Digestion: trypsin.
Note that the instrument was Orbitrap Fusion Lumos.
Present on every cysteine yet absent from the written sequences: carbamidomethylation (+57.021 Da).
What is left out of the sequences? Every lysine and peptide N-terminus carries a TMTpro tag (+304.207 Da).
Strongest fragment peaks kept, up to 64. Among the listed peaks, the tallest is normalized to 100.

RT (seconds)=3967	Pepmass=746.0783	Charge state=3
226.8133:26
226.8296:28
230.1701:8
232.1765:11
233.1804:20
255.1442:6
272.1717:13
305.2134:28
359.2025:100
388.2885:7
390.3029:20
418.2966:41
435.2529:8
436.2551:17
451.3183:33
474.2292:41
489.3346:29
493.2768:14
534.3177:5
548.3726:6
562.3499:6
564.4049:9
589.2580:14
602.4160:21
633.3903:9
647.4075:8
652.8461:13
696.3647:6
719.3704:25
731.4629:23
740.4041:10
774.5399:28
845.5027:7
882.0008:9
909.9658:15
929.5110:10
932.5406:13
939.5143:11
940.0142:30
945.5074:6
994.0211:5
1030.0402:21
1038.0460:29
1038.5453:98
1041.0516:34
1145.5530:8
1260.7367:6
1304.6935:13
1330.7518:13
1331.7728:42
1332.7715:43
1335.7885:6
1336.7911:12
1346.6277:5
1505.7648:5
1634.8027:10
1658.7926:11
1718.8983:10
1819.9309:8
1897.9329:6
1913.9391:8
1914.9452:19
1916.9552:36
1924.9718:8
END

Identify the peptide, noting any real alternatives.
IALENSPWKDDSPR (confidence 0.99)

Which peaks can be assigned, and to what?
255.1442 is y2-NH3, 272.1717 is y2, 305.2134 is cleaved tag, 359.2025 is y3, 390.3029 is a1, 418.2966 is b1, 474.2292 is y4, 489.3346 is b2, 589.2580 is y5, 602.4160 is b3, 652.8461 is y8^2, 696.3647 is y9^2, 731.4629 is b4, 740.4041 is p-NH3^3, 845.5027 is b5, 882.0008 is b10^2, 909.9658 is y13^2, 932.5406 is b6, 939.5143 is b11^2, 1304.6935 is y8, 1505.7648 is y10, 1634.8027 is y11

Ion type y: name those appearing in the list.
y2, y3, y4, y5, y8, y9, y10, y11 and y13.